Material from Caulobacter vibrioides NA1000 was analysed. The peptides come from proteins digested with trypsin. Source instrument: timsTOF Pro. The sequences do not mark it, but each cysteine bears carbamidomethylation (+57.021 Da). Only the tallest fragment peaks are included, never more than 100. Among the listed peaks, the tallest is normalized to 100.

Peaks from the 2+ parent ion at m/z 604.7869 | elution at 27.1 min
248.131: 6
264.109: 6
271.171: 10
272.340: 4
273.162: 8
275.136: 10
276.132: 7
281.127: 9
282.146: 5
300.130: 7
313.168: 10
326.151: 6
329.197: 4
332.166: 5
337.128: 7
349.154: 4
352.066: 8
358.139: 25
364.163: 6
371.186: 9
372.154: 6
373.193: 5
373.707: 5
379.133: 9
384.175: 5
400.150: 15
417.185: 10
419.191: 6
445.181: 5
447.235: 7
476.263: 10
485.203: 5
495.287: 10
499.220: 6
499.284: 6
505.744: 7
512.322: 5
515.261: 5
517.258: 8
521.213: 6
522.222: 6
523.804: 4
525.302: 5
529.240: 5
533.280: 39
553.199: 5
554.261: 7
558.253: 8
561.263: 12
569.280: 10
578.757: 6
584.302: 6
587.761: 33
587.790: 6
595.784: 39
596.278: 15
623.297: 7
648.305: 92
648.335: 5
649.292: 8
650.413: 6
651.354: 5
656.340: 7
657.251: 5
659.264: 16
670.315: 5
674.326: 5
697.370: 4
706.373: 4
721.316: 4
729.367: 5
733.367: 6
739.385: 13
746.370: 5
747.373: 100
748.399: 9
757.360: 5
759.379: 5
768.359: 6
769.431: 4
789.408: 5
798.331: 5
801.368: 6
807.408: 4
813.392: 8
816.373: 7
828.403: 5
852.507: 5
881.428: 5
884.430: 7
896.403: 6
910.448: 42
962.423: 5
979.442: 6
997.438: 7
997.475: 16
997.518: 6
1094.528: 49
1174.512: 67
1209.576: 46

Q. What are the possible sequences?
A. NPSYVDGFGPR (99%)

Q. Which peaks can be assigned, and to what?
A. b3-H2O+ 281.13; y3+ 329.20; int(VDGF) 419.19; y4+ 476.26; y5+ 533.28; b5+ 561.26; precursor-H2O++ 595.78; precursor-NH3++ 596.28; y6+ 648.31; b6-NH3+ 659.26; y7-H2O+ 729.37; y7+ 747.37; y8+ 910.45; y9+ 997.48; y10+ 1094.53